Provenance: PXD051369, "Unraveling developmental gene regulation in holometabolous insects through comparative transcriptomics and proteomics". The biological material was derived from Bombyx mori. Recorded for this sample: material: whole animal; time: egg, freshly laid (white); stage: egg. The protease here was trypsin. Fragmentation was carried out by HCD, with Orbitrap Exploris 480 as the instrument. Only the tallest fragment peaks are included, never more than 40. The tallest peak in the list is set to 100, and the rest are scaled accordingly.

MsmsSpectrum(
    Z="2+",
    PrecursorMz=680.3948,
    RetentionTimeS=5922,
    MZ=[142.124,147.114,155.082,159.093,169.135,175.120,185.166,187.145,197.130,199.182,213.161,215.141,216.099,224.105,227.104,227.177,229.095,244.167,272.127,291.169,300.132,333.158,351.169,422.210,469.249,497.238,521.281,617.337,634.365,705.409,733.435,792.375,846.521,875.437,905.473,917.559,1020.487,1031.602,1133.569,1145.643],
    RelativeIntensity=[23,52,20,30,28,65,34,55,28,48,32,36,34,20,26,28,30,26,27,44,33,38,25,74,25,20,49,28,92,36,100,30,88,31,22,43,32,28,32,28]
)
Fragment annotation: 147.114 = y1+ +K, 291.169 = y3+ +GS, 422.210 = y4+ +M, 521.281 = y5+ +V, 634.365 = y6+ +L, 733.435 = y7+ +V, 846.521 = y8+ +L, 917.559 = y9+ +A, 1031.602 = y10+ +N, 1145.643 = y11+ +N, 215.141 = b2+ +LT, 617.337 = y6-NH3+, 197.130 = b2-H2O+, 497.238 = b5-NH3+, 187.145 = a2+, 185.166 = internal LV-CO, 213.161 = internal LV, 216.099 = internal TN, 229.095 = internal NN, 300.132 = internal NNA
Proposed peptide: LTNNALVLVMGSK
Estimated confidence: 90%
Other possibilities: none close
PTMs: none; Theoretical neutral mass: 1358.7592 Da; Cleavages seen: 10 of 12; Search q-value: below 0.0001; Order taken from the database: L1-T2, G11-S12